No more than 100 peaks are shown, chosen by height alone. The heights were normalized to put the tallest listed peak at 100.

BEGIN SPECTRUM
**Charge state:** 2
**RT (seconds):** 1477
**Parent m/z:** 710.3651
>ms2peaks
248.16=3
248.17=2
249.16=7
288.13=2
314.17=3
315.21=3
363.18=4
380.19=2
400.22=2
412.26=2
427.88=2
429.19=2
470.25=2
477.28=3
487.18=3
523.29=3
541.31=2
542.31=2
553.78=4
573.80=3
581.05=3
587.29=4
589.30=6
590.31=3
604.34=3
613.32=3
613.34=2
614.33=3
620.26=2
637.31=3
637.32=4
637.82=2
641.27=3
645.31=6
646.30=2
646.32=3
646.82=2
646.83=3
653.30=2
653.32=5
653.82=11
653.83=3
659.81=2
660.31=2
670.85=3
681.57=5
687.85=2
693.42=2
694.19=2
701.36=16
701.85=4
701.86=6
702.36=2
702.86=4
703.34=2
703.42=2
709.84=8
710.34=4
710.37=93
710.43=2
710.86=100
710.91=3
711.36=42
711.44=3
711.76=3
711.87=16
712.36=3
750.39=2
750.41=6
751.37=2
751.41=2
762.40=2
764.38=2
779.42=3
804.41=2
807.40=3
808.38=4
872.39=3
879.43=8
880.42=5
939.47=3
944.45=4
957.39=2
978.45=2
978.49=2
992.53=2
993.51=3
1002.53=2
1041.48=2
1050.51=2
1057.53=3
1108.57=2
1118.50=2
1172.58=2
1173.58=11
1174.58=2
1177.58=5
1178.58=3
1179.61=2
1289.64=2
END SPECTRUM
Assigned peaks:
248.16,y2 +TK
363.18,y3 +D
613.32,y5 +HL
750.39,y6 +H
879.43,y7 +E
992.53,y8 +I
553.78,y9²⁺ +N
1177.58,y10 +A
589.30,y10²⁺
653.82,y11²⁺ +E
314.17,b3 +LEA
541.31,b5 +NI
807.40,b7 +EH
944.45,b8 +H
1057.53,b9 +L
1172.58,b10 +D
637.31,b11²⁺ +T
645.31,y11-NH3²⁺
523.29,b5-H2O
653.32,b6-NH3
701.36,precursor-H2O²⁺
701.85,precursor-NH3²⁺
380.19,internal IEH
701.86,precursor-H2O²⁺+i
702.36,precursor-H2O²⁺+2i
1178.58,y10+i
Sequences that fit:
1) LEANIEHHLDTK - confident, 99%
Theoretical neutral mass: 1418.7154 Da | Precursor error: +0.2 ppm | Share of listed intensity explained: 20% | Bonds covered: 11 of 11

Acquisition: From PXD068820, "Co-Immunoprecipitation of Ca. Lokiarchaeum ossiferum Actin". In terms of species, the sample is from Candidatus Lokiarchaeum ossiferum. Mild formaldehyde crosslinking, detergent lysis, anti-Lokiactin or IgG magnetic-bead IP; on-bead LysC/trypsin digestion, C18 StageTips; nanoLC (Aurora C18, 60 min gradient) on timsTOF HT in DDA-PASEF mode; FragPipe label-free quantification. The digesting enzyme was trypsin. The peptides were measured on timsTOF HT.